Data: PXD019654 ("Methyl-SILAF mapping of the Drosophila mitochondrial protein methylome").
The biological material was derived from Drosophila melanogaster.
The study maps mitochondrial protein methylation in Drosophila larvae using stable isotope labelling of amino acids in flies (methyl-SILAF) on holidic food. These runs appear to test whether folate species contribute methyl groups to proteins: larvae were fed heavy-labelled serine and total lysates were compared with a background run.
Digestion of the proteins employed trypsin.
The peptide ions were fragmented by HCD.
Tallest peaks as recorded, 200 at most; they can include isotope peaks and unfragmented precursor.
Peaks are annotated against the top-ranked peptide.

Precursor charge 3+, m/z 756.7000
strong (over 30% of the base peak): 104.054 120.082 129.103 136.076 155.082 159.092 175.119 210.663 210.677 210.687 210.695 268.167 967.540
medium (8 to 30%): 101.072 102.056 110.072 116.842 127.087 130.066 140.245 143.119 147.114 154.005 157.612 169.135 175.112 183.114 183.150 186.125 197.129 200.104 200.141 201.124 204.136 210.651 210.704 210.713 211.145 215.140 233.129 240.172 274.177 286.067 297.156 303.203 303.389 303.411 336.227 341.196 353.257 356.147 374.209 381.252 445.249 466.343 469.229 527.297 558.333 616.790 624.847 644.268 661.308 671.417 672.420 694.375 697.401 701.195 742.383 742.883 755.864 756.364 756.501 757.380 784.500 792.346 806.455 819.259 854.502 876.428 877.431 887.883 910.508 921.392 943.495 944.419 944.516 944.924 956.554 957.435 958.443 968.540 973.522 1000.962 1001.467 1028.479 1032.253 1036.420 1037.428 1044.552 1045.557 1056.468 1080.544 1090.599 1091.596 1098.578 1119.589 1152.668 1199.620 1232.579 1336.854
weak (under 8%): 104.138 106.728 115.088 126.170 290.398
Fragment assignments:
y1 +R: 175.119
y5: 661.308
y6 +M: 792.346
y7 +E: 921.392
y8 +D: 1036.420
y14^2+: 887.883
y15^2+ +L: 944.419
y16^2+ +L: 1000.962
b2 +GP: 155.082
b3 +I: 268.167
b4 +L: 381.252
b10: 1119.589
b7-17: 742.383
a2: 127.087
a3: 240.172
a4: 353.257
a10: 1091.596
immonium Q: 101.072
immonium E: 102.056
immonium M: 104.054
immonium H: 110.072
immonium F: 120.082
y15^2+ iso1: 944.924
y16^2+ iso1: 1001.467
y8 iso1: 1037.428
Peptide call: GPILLQDVNFLDEMSHFDR with a sodium ion in place of a proton (+21.982 Da); the site is not settled
Estimated confidence: 90%
Protein match: Catalase (Cat, P17336); Location: 46-64; Species: Drosophila melanogaster; Observed mass: 2267.078 Da